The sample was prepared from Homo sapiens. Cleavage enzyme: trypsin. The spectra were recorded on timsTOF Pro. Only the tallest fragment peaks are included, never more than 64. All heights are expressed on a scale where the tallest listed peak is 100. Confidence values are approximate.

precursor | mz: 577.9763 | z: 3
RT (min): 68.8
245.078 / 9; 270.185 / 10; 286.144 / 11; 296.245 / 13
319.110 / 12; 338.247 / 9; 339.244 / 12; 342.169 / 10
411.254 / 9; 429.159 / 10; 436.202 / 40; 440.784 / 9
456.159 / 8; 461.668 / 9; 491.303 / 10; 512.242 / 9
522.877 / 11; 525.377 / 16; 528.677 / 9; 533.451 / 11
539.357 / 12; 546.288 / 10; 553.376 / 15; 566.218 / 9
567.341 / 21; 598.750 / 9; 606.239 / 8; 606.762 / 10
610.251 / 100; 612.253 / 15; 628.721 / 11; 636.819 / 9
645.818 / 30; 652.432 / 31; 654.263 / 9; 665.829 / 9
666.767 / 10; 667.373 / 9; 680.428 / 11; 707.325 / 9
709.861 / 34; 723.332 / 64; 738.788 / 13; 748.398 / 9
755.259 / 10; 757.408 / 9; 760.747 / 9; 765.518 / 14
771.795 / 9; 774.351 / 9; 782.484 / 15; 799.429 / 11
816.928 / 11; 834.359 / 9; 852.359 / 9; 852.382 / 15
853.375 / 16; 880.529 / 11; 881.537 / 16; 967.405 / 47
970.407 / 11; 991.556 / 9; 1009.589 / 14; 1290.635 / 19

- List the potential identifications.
  VTLKPILDEIC(+71.04)DSSK [confident]

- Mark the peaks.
    245.078 DE internal
  270.185 b5²⁺
  436.202 y4
  440.784 b8²⁺
  539.357 b5
  610.251 y5
  636.819 y11-H2O²⁺
  645.818 y11²⁺
  652.432 b6
  709.861 y12²⁺
  723.332 y6
  757.408 y13-H2O²⁺
  765.518 b7
  816.928 y14²⁺
  834.359 y7-H2O
  852.382 y7
  967.405 y8
  1009.589 b9
  1290.635 y11

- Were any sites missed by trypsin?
  No missed sites.

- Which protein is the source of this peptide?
  Ras GTPase-activating protein 2 (RASA2, Q15283), residues 420 to 434.